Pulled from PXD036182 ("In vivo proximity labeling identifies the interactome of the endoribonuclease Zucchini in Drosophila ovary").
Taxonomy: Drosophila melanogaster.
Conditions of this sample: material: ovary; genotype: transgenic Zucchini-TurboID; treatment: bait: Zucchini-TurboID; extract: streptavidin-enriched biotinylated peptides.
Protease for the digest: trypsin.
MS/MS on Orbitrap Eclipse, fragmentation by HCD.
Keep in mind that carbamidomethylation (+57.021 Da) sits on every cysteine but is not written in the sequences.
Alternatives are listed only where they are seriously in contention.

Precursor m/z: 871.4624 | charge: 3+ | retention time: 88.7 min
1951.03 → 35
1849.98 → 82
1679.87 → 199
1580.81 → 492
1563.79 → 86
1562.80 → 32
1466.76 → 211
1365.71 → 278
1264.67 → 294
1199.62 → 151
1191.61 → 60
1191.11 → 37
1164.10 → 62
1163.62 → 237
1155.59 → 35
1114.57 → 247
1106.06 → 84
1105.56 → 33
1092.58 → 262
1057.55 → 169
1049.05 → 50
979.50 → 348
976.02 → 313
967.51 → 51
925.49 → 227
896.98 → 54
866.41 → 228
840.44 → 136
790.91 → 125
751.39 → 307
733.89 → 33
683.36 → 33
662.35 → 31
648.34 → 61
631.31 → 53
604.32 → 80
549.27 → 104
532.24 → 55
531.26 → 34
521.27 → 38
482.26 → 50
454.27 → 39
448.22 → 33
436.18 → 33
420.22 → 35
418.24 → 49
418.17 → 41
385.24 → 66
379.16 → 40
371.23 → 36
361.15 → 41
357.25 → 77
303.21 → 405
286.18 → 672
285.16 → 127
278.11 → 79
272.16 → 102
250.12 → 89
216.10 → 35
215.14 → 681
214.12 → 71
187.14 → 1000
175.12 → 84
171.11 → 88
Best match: TIAVNYTGLVNTTTAILDFWDKR
Probability correct: 99%
Mods: none | Elemental formula: C119H186N30O36 | Calculated monoisotopic mass: 2611.3646 Da | Mass error: +0.3 ppm | Share of listed intensity explained: 95% | Cleavages seen: 21 of 22 | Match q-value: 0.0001 | Residues whose order the peaks leave open: T1-I2
Peak annotations: 171.11: internal AV, 175.12: y1, 187.14: a2, 214.12: internal VN, 215.14: b2, 216.10: internal NT, 250.12: internal NY-CO, 272.16: internal TGL, 278.11: internal NY, 285.16: internal AVN, 286.18: b3, 303.21: y2, 357.25: a4, 361.15: internal NYT-H2O, 371.23: internal TGLV, 379.16: internal NYT, 385.24: b4, 418.24: y3, 436.18: internal NYTG, 448.22: internal AVNY, 482.26: b5-NH3, 604.32: y4, 662.35: b6, 683.36: y11(2+), 733.89: y12(2+), 751.39: y5, 790.91: y13(2+), 840.44: y14(2+), 866.41: y6, 896.98: y15(2+), 925.49: y16(2+), 967.51: y17-NH3(2+), 976.02: y17(2+), 979.50: y7, 1049.05: y18-NH3(2+), 1057.55: y18(2+), 1092.58: y8, 1105.56: y19-H2O(2+), 1106.06: y19-NH3(2+), 1114.57: y19(2+), 1155.59: y20-NH3(2+), 1163.62: y9, 1164.10: y20(2+), 1191.11: y21-NH3(2+), 1191.61: y21-NH3(2+) M+1, 1199.62: y21(2+), 1264.67: y10, 1365.71: y11, 1466.76: y12, 1562.80: y13-H2O, 1563.79: y13-NH3, 1580.81: y13, 1679.87: y14, 1849.98: y16, 1951.03: y17